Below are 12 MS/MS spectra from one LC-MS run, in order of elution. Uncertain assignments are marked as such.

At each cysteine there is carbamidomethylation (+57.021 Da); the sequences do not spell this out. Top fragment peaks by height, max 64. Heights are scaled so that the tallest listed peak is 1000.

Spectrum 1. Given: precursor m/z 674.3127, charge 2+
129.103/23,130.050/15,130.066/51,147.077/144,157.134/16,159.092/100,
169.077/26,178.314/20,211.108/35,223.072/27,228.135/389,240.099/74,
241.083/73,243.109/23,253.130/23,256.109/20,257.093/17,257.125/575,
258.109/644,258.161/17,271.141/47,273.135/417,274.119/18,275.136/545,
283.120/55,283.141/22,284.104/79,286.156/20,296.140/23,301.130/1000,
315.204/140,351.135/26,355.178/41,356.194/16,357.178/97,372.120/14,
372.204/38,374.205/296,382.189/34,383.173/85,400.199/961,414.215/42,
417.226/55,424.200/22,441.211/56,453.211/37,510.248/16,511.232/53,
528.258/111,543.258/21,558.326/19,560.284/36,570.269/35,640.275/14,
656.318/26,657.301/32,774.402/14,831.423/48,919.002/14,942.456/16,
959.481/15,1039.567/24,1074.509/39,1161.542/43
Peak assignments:
  315.204 y3 +PAK
  558.326 y6 +SGV
  774.402 y8 +TD
  831.423 y9 +G
  959.481 y10 +Q
  1074.509 y11 +D
  1161.542 y12 +S
  274.119 b2 +WS
  129.103 y1-H2O
  942.456 y10-NH3
  256.109 b2-H2O
  159.092 immonium W
What it could be: {"WSDQGTDSGVPAK": 0.90}
Mods: none; Chemical formula: C57H86N16O22; Monoisotopic mass: 1346.6103 Da; Explained intensity: 7%; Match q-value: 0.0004; Source protein: Low-density lipoprotein receptor-related protein 2 (LRP2, P98164); Position in protein: 1887-1899

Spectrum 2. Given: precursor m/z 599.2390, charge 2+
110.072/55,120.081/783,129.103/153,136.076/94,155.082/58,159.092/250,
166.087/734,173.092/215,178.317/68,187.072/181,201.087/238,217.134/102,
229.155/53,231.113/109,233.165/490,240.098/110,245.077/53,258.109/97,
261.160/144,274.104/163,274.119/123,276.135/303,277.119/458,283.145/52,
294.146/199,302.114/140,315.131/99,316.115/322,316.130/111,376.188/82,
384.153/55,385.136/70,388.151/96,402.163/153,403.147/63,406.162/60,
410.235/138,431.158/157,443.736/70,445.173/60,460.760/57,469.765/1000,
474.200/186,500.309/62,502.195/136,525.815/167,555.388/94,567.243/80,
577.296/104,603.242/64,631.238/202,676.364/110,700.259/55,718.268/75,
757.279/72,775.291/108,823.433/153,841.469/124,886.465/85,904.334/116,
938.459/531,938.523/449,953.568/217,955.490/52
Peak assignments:
  166.087 y1 +F
  294.146 y2 +Q
  567.243 y5 +SGE
  201.087 b2 +AE
  316.115 b3 +D
  502.195 b4 +W
  631.238 b5 +E
  718.268 b6 +S
  775.291 b7 +G
  904.334 b8 +E
  276.135 y2-H2O
  277.119 y2-NH3
  406.162 y3-NH3
  700.259 b6-H2O
  757.279 b7-H2O
  173.092 a2
  474.200 a4
  603.242 a5
  274.104 int ESG
  315.131 int GEQ
  402.163 int SGEQ
  403.147 int ESGE
  431.158 int EDW
  120.081 immonium F
  159.092 immonium W
What it could be: {"AEDWESGEQF": 0.99}
Mods: none; Chemical formula: C52H68N12O21; Monoisotopic mass: 1196.4622 Da; Explained intensity: 47%; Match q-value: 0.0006

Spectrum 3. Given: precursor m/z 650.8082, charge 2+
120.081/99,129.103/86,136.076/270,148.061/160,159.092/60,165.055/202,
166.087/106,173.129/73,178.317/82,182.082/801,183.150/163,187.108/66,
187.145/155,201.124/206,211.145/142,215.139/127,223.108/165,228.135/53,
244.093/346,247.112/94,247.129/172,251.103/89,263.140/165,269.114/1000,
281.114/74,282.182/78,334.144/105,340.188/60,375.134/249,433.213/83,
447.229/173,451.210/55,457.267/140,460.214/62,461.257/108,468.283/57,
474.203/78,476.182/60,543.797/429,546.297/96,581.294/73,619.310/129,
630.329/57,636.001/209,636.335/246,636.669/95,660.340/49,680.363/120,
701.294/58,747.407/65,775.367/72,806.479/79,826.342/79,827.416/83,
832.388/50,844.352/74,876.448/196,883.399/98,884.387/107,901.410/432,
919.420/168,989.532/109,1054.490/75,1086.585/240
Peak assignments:
  182.082 y1 +Y
  269.114 y2 +S
  201.124 b2 +IS
  447.229 b4 +VM[+15.9949]
  546.297 b5 +V
  660.340 b6 +N
  775.367 b7 +N[+0.9840]
  832.388 b8 +G
  919.420 b9 +S
  251.103 y2-H2O
  282.182 b3-H2O
  901.410 b9-H2O
  173.129 a2
  334.144 int SVM[+15.9949]
  433.213 int SVM[+15.9949]V
  476.182 int M[+15.9949]VNN[+0.9840]
  136.076 immonium Y
What it could be: {"ISVM[+15.9949]VNN[+0.9840]GSLSY": 0.98}
Mods: oxidation on M4 and deamidation on N7; Chemical formula: C55H89N13O21S; Monoisotopic mass: 1299.6017 Da; Explained intensity: 39%; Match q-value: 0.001; Source protein: Vesicular integral-membrane protein VIP36 (LMAN2, Q12907); Position in protein: 177-188

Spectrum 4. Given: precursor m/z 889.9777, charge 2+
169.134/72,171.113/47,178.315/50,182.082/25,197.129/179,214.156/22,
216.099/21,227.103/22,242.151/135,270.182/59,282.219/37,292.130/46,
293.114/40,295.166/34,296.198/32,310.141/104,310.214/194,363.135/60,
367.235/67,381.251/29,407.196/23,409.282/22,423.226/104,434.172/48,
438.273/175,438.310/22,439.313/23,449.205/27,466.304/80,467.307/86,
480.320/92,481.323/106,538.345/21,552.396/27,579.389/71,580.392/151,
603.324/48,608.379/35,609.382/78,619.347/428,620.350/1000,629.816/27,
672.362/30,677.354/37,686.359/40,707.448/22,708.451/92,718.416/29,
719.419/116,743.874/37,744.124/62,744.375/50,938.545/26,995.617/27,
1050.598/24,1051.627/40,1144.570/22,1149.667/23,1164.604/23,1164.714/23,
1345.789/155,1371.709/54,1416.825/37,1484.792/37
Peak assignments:
  182.082 y1 +Y
  295.166 y2 +L
  1050.598 y9
  1149.667 y10 +V
  1345.789 y12 +PV
  1416.825 y13 +A
  216.099 b2 +NT
  363.135 b3 +M[+15.9949]
  434.172 b4 +A
  629.816 b12++
  1371.709 b13 +L
  686.359 b13++
  1484.792 b14 +I
  677.354 b13-H2O++
What it could be: {"NTM[+15.9949]APVVTRNTGLILY": 0.90}
Mods: oxidation on M3; Chemical formula: C78H131N21O24S; Monoisotopic mass: 1777.9397 Da; Explained intensity: 13%; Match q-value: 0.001; Source protein: FRAS1-related extracellular matrix protein 2 (FREM2, Q5SZK8); Position in protein: 435-450

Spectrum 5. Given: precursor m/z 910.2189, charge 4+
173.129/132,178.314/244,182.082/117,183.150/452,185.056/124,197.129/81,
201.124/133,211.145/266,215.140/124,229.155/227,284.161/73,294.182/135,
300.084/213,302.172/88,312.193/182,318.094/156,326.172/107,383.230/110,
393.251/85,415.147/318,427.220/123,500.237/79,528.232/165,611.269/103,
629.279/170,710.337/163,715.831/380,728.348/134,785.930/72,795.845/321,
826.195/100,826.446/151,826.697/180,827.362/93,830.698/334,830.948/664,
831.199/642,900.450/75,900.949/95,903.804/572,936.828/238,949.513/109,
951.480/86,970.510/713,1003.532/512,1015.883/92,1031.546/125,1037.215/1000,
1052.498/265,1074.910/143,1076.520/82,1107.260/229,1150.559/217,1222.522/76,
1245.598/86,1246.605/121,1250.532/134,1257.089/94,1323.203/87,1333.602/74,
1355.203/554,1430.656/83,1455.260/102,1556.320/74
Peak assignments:
  182.082 y1 +Y
  951.480 y8
  900.450 y15++
  1355.203 y23++
  903.804 y23+++
  936.828 y24+++ +V
  1455.260 y25++ +T
  970.510 y25+++
  1003.532 y26+++ +V
  1037.215 y27+++ +T
  1074.910 y28+++ +I
  1107.260 y29+++ +P
  830.698 y29++++
  318.094 b3 +DSD
  415.147 b4 +P
  528.232 b5 +I
  629.279 b6 +T
  728.348 b7 +V
  1323.203 y23-CH4SO++
  185.056 b2-H2O
  300.084 b3-H2O
  611.269 b6-H2O
  710.337 b7-H2O
  500.237 a5
  173.129 int TV-CO
  183.150 int PI-CO
  197.129 int VP
  201.124 int TV
  211.145 int PI
  215.140 int IT
  284.161 int TVT-H2O
  294.182 int PIT-H2O
  302.172 int TVT
  312.193 int PIT
  326.172 int DPI
  427.220 int DPIT
  830.948 y29++++ isotope
  831.199 y29++++ 2nd isotope
  900.949 y15++ isotope
What it could be: {"DSDPITVTVPVEVSRKNPKFM[+15.9949]ETVAEKALQEY picked at isotope +1": 0.85, "other": 0.15}
Mods: oxidation on M21; Chemical formula: C160H258N40O54S; Monoisotopic mass: 3635.8393 Da; Explained intensity: 73%; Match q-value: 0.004; Source protein: Clusterin (CLU, P10909); Position in protein: 411-442

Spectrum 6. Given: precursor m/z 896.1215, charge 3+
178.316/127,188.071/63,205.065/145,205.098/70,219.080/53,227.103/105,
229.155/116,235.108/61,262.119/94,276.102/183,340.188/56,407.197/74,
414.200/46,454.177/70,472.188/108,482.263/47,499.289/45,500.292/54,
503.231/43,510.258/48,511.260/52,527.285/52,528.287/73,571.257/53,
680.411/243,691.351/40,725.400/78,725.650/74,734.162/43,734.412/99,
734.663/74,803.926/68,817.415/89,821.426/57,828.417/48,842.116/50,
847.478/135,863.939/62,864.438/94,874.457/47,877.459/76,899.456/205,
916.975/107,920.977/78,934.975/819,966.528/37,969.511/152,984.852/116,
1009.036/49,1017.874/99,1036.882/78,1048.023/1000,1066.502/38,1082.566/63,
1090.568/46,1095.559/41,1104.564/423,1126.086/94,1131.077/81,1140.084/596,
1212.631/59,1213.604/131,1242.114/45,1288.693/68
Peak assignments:
  407.197 y4
  817.415 y8
  828.417 b16++
  863.939 b17++ +A
  899.456 b18++ +A
  934.975 b19++ +A
  1048.023 b21++ +PE
  1104.564 b22++ +L
  1140.084 b23++ +A
  1213.604 b24++ +M[+15.9949]
  1242.114 b25++ +G
  966.528 y11-CH4SO
  1095.559 b22-H2O++
  1131.077 b23-H2O++
  235.108 a2
  874.457 p-CH4SO+++
  205.065 int M[+15.9949]G
  219.080 int AM[+15.9949]
  227.103 int PE
  276.102 int AM[+15.9949]G
  340.188 int PEL
  864.438 b17++ isotope
What it could be: {"DFPAAGSAARRDVQNVAAAPELAM[+15.9949]GAL picked at isotope +1": 0.90}
Mods: oxidation on M24; Chemical formula: C114H185N35O38S; Monoisotopic mass: 2684.3340 Da; Explained intensity: 58%; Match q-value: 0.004; Source protein: Sulfhydryl oxidase 1 (QSOX1, O00391); Position in protein: 543-569

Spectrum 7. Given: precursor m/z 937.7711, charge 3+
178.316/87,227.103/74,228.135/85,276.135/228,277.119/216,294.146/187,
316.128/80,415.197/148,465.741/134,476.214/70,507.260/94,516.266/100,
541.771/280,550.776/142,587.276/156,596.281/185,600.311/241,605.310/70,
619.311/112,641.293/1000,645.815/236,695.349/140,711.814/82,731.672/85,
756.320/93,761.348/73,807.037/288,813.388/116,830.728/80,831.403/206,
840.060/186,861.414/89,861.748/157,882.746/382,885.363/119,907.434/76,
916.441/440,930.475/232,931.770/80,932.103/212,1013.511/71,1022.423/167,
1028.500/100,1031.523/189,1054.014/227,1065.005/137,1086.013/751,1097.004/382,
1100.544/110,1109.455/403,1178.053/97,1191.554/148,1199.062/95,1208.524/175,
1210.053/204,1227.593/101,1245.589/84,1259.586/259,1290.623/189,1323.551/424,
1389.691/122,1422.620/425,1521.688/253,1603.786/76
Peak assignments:
  294.146 y2 +QF
  641.293 y5 +PE[+21.9819]V
  756.320 y6 +D
  885.363 y7 +E
  1022.423 y8 +H
  1109.455 y9 +S
  1208.524 y10 +V
  1323.551 y11 +D
  1422.620 y12 +V
  711.814 y12++
  1521.688 y13 +V
  761.348 y13++
  605.310 b5
  831.403 b7 +PE
  930.475 b8 +V
  465.741 b8++
  1031.523 b9 +T
  516.266 b9++
  1191.554 b10 +C
  596.281 b10++
  1290.623 b11 +V
  645.815 b11++
  1389.691 b12 +V
  695.349 b12++
  1603.786 b14 +VD
  1028.500 b18++
  1086.013 b19++ +D
  1210.053 b21++ +PE[+21.9819]
  1259.586 b22++ +V
  276.135 y2-H2O
  277.119 y2-NH3
  813.388 b7-H2O
  1013.511 b9-H2O
  507.260 b9-H2O++
  587.276 b10-H2O++
  916.441 p-CH4SO+++
  931.770 p-H2O+++
  932.103 p-NH3+++
  227.103 int PE
  228.135 int VQ
  476.214 int PE[+21.9819]VQ
What it could be: {"M[+15.9949]ISRTPEVTCVVVDVSHEDPEVQF with a sodium ion in place of a proton (+21.982 Da) (unlocalised)": 0.90}

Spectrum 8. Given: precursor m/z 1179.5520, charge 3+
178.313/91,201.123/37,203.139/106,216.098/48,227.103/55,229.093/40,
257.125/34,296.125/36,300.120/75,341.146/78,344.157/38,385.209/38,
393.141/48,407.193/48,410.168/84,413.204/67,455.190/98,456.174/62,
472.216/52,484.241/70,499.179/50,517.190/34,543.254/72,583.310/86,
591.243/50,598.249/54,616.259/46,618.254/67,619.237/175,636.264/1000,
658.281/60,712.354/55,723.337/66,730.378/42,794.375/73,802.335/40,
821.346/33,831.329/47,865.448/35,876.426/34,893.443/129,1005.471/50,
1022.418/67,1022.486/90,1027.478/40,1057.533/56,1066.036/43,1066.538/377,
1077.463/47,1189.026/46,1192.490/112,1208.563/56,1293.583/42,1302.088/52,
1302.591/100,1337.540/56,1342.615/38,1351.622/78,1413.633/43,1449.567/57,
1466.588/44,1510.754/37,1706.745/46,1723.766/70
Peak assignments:
  203.139 y2 +AL
  216.098 b2 +SQ
  344.157 b3 +Q
  472.216 b4 +Q
  543.254 b5 +A
  658.281 b6 +D
  802.335 b8 +GS
  1077.463 b10 +FQ
  1192.490 b11 +D
  1449.567 b13 +PC
  455.190 b4-NH3
What it could be: {"SQQQADGSFQDPCPVLDRSM[+15.9949]QGGLVGNDETVAL picked at isotope +1": 0.80, "other": 0.20}

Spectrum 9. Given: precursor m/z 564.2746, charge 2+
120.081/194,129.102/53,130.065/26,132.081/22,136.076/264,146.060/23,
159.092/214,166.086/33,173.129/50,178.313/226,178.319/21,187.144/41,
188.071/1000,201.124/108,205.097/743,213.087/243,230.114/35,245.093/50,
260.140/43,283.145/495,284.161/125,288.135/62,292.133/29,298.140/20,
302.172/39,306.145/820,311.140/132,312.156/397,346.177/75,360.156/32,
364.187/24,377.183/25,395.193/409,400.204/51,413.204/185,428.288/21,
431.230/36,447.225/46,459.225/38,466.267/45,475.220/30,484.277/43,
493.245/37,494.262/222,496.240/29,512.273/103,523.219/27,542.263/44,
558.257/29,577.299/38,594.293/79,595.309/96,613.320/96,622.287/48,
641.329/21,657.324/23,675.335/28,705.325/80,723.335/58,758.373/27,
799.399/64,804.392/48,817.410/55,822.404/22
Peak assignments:
  205.097 y1 +W
  306.145 y2 +T
  817.410 y7
  311.140 b2 +YF
  523.219 b4 +PD
  622.287 b5 +V
  723.335 b6 +T
  822.404 b7 +V
  288.135 y2-H2O
  799.399 y7-H2O
  705.325 b6-H2O
  804.392 b7-H2O
  283.145 a2
  594.293 a5
  173.129 int VT-CO
  201.124 int VT
  213.087 int PD
  284.161 int TVT-H2O
  302.172 int TVT
  312.156 int PDV
  360.156 int FPD
  413.204 int PDVT
  459.225 int FPDV
  512.273 int PDVTV
  613.320 int PDVTVT
  120.081 immonium F
  136.076 immonium Y
  159.092 immonium W
What it could be: {"YFPDVTVTW": 0.99}
Mods: none; Chemical formula: C56H74N10O15; Monoisotopic mass: 1126.5335 Da; Explained intensity: 61%; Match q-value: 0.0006

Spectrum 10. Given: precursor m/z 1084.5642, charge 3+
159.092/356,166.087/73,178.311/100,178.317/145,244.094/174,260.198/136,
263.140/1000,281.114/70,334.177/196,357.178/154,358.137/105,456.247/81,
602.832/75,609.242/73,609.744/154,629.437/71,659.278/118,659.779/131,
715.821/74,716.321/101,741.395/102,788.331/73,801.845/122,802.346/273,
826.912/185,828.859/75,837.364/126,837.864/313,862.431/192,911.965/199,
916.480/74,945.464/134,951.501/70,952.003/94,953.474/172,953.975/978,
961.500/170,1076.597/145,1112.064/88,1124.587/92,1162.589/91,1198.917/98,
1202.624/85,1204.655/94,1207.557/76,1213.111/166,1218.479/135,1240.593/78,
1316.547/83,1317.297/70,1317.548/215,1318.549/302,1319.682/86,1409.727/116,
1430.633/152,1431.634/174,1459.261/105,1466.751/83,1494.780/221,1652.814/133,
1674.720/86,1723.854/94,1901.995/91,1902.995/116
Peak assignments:
  166.087 y1 +F
  263.140 y2 +P
  334.177 y3 +A
  1124.587 b22++
  1409.727 b28++
  1459.261 b29++ +V
  1494.780 b30++ +A
  1466.751 y29-NH3++
What it could be: {"VTTNGIIATSEPPAKESHPGLFPPTFGAVAPF picked at isotope +1": 0.60, "other": 0.40}

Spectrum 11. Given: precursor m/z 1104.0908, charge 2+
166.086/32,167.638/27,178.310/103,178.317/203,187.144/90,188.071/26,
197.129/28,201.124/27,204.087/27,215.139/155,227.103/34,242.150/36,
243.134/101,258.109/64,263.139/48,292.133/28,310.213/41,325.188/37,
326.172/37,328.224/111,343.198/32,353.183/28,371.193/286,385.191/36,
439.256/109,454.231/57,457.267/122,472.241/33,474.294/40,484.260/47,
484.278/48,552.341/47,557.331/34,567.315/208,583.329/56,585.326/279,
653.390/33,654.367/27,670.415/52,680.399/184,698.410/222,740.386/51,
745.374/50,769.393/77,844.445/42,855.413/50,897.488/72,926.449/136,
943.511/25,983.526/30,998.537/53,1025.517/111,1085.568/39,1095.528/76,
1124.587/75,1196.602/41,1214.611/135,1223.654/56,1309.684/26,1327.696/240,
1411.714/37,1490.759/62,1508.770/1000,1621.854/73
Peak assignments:
  740.386 y6
  855.413 y7 +D
  926.449 y8 +A
  1025.517 y9 +V
  1124.587 y10 +V
  1223.654 y11 +V
  1411.714 y13 +GM
  1508.770 y14 +P
  1621.854 y15 +I
  215.139 b2 +TI
  328.224 b3 +L
  457.267 b4 +E
  585.326 b5 +Q
  698.410 b6 +I
  983.526 b9 +PGM
  1490.759 y14-H2O
  197.129 b2-H2O
  310.213 b3-H2O
  439.256 b4-H2O
  567.315 b5-H2O
  680.399 b6-H2O
  187.144 a2
  557.331 a5
  670.415 a6
  242.150 int QI
  243.134 int LE
  258.109 int EQ
  353.183 int LEQ-H2O
  371.193 int LEQ
  385.191 int PGMV
  484.260 int PGMVV
  484.278 int ILEQ
  583.329 int PGMVVV
What it could be: {"TILEQIPGMVVVADKTSELY picked at isotope +1": 0.99}
Mods: none; Chemical formula: C99H164N22O32S; Monoisotopic mass: 2205.1603 Da; Explained intensity: 69%; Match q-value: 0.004; Source protein: Putative phospholipase B-like 2 (PLBD2, Q8NHP8); Position in protein: 399-418

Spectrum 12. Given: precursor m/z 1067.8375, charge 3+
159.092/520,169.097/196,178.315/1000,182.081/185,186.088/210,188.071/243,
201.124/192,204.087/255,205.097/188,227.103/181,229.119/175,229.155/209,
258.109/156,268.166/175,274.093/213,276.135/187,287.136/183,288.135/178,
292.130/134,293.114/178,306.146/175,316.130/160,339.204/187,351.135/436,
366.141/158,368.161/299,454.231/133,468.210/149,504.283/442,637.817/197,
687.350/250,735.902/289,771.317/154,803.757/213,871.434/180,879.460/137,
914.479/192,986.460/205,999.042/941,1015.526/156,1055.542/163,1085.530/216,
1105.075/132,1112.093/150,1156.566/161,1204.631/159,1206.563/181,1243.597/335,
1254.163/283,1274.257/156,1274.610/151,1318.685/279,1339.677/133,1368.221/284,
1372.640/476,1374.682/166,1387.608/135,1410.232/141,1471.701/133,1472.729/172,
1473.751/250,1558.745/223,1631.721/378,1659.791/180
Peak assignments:
  182.081 y1 +Y
  368.161 y2 +W
  914.479 b8
  1015.526 b9 +T
  637.817 b11++ +CV
  687.350 b12++ +V
  159.092 immonium W
What it could be: {"MISRTPEVTCVVVDVSQDDPEVQFTWY picked at isotope +1": 0.60, "other": 0.40}

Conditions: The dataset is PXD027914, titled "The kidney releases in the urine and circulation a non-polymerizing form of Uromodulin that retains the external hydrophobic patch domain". The biological source of the sample is Homo sapiens. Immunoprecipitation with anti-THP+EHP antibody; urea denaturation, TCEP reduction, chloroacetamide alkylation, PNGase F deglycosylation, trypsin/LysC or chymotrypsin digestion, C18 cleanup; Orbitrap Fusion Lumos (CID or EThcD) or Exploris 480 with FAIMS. Peptides were generated by digestion with chymotrypsin. The experiment used HCD for fragmentation.